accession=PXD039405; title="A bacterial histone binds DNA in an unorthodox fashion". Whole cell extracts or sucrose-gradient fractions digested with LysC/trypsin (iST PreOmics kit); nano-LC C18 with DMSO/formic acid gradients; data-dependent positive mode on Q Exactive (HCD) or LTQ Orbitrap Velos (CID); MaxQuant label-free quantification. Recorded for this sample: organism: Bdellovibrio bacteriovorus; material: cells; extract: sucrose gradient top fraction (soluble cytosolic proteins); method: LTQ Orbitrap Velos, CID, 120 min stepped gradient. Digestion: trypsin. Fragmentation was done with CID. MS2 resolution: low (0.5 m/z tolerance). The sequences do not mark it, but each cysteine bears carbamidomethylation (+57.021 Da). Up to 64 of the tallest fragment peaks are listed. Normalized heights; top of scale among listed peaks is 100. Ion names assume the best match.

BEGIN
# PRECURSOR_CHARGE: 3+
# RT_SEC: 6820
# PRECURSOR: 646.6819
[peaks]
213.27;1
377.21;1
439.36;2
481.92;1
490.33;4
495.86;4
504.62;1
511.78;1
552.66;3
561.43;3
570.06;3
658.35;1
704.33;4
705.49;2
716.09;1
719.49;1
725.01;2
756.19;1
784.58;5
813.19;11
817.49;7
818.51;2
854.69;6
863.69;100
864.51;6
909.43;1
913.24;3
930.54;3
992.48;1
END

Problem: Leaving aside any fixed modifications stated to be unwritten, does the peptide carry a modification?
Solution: Nope.

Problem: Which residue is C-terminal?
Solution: Arginine (R).

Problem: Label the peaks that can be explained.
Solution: y3 at 377.21, b9-H2O++ at 439.36, y4 at 490.33, b10-H2O++ at 495.86, b11++ at 561.43, y6 at 704.33, y14++ at 784.58, y15++ at 813.19, y7 at 817.49, y7 iso1 at 818.51, y16-H2O++ at 854.69, y16++ at 863.69, y17++ at 913.24, y8 at 930.54

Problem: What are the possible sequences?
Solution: {"LVTGGTDNHLILVDLSDR": 0.99}

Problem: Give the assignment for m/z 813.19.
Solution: It is y15++ at m/z 813.19: the last 15 residues (GGTDNHLILVDLSDR), charge 2+.

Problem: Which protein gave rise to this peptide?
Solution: Serine hydroxymethyltransferase (glyA, Q6MLK1, Bdellovibrio bacteriovorus), residues 308 to 325.

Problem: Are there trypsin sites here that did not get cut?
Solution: There are none.